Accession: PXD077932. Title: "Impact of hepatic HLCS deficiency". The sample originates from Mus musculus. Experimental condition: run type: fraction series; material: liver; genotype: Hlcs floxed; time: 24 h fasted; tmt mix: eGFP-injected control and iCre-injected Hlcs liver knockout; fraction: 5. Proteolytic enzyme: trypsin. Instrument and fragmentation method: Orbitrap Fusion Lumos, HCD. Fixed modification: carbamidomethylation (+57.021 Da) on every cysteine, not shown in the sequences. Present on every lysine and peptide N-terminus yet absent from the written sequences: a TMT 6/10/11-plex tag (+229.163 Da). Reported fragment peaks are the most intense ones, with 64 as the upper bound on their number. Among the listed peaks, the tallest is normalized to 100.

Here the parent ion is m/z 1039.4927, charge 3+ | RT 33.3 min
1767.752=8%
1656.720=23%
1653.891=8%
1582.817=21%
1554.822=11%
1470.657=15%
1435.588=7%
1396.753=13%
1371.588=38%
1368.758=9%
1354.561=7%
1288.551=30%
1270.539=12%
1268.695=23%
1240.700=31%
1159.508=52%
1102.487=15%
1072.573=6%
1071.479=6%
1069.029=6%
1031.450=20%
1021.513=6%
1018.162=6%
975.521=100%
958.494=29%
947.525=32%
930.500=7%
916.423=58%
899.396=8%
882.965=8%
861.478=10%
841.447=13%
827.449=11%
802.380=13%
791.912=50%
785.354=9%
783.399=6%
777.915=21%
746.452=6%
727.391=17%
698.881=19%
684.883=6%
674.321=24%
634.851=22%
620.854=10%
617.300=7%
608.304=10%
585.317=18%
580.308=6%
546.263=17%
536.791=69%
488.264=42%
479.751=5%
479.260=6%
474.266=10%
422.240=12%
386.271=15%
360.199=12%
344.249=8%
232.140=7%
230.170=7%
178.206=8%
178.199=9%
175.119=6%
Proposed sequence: RPQYSNPPVQGEVM[Oxidation]EGADNQGAGEQGR
Reliability: 0.99
Not ruled out: none found
Chemical formula: C125[13C]4H203N40[15N]O47S; Precursor error: -0.6 ppm; Matched intensity: 87%; Protein: Y-box-binding protein 1 (Ybx1, P62960); Residues: 203-229; Observed mass: 3115.456 Da; Order taken from the database: P2-S5, G23-E24
Marked peaks: y(1) at 175.119 | y(2) at 232.140 | y(3) at 360.199 | y(5) at 546.263 | y(6) at 617.300 | y(7) at 674.321 | y(8) at 802.380 | y(9) at 916.423 | y(10) at 1031.450 | y(11) at 1102.487 | y(12) at 1159.508 | y(13) at 1288.551 | y(14) at 1435.588 | y(21) 2+ at 1071.479 | b(1) at 386.271 | b(5) at 861.478 | b(6) at 975.521 | b(6) 2+ at 488.264 | b(7) at 1072.573 | b(7) 2+ at 536.791 | b(8) 2+ at 585.317 | b(9) at 1268.695 | b(9) 2+ at 634.851 | b(10) at 1396.753 | b(10) 2+ at 698.881 | b(11) 2+ at 727.391 | b(12) at 1582.817 | b(12) 2+ at 791.912 | b(13) 2+ at 841.447 | y(8)-NH3 at 785.354 | y(9)-NH3 at 899.396 | y(13)-H2O at 1270.539 | y(14)-CH4SO at 1371.588 | y(15)-CH4SO at 1470.657 | y(17)-CH4SO at 1656.720 | b(5)-H2O 2+ at 422.240 | b(6)-NH3 at 958.494 | b(6)-H2O 2+ at 479.260 | b(6)-NH3 2+ at 479.751 | b(12)-NH3 2+ at 783.399 | a(6) at 947.525 | a(9) at 1240.700 | a(10) at 1368.758 | a(12) at 1554.822 | precursor-CH4SO 3+ at 1018.162 | internal PPVQGE at 608.304 | whole tag at 230.170